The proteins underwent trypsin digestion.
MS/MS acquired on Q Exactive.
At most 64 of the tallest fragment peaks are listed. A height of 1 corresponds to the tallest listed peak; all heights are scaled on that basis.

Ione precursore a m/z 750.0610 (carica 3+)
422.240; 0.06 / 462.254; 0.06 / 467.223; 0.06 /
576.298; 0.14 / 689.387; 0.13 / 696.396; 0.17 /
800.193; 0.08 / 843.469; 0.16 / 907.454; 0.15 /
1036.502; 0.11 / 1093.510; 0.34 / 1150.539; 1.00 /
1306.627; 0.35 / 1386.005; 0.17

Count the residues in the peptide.
Residue count: 21.

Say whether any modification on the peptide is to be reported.
Modified: yes (dioxidation on W15).

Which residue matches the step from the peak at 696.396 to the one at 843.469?
Delta = 147.073; match: phenylalanine (F) (residue mass 147.068).

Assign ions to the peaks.
462.25,y4
576.30,y5
689.39,y6
696.40,b7
843.47,b8
907.45,y7
1036.50,y8
1093.51,y9
1150.54,y10
1306.63,y12

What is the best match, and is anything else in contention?
LVQGVQAFVGVGGEW[+31.9898]LNDLSK
Probability: 90%

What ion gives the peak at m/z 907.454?
Identity of m/z 907.454: y7 - the last 7 residues (WLNDLSK), charge 1+.

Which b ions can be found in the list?
b7 and b8.

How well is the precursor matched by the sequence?
The theoretical value, m/z 750.0585, yields a relative error of +3.4 ppm.

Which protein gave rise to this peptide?
Uncharacterized aarF domain-containing protein kinase At5g05200, chloroplastic (At5g05200, Q9ASX5), residues 87 to 107 (other genes whose proteins hold it: 2).